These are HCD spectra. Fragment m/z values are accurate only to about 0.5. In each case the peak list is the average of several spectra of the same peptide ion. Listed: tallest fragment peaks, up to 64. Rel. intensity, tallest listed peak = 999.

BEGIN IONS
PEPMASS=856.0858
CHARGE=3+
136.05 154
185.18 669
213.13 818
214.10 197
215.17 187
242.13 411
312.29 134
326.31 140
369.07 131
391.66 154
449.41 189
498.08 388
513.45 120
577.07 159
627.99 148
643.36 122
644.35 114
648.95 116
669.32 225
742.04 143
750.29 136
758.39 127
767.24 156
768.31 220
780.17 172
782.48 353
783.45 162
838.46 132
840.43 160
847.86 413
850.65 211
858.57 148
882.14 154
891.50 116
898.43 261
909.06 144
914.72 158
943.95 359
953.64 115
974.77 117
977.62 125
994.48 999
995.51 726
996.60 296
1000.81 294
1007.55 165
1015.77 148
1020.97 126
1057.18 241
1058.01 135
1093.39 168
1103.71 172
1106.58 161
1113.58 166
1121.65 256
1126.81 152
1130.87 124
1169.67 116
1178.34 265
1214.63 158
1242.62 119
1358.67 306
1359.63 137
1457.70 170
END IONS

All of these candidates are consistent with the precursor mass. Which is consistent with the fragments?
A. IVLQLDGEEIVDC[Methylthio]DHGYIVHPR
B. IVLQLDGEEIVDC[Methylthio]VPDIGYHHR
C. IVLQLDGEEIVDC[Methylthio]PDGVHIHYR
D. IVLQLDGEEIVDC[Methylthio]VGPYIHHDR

Answer: B

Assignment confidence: 99%
Matched peaks: 136.05 [immonium Y]; 185.18 [a_2]; 213.13 [b_2]; 312.29 [y_2]; 326.31 [b_3]; 391.66 [y_6^2+]; 449.41 [y_7^2+ or y_3]; 498.08 [y_8^2+]; 669.32 [y_5]; 782.48 [y_6]; 783.45 [y_6 isotope]; 840.43 [a_8]; 914.72 [y_15^2+]; 994.48 [y_8]; 995.51 [y_8 isotope]; 1000.81 [y_17^2+]; 1057.18 [y_18^2+]; 1242.62 [y_10]